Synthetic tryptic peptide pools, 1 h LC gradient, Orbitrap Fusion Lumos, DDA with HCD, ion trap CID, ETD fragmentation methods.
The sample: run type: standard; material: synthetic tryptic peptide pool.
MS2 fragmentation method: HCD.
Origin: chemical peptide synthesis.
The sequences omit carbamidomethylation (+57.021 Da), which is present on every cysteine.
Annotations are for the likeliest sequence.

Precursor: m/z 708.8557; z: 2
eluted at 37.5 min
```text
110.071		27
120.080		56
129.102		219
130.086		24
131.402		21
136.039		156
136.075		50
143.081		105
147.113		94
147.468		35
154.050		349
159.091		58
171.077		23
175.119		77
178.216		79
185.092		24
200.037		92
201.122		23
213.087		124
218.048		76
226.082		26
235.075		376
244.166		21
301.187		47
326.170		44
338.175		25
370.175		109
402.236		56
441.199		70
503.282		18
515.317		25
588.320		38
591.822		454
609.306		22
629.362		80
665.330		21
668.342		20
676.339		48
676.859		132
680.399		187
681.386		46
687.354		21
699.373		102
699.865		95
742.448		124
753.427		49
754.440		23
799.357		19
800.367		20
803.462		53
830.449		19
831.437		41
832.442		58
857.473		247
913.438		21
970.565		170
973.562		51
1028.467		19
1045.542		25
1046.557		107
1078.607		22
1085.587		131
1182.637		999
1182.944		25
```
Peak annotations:
147.11,y1+
244.17,y2+
301.19,y3+
402.24,y4+
515.32,y5+
629.36,y6+
742.45,y7+
857.47,y8+
970.57,y9+
1085.59,y10+
1182.64,y11+
591.82,y11++
235.08,b2+
129.10,y1-H2O+
130.09,y1-NH3+
171.08,b2-CH4SO+
676.86,precursor-CH4SO++
185.09,internal PD-CO
213.09,internal PD
326.17,internal PDI
441.20,internal PDID
First choice: SM(ox)PDIDLNLTGPK - 0.99
Monoisotopic mass: 1415.6966 Da | Neutral mass: 1415.697 Da | Termini: one end was not made by the enzyme | Order taken from the database: S1-M2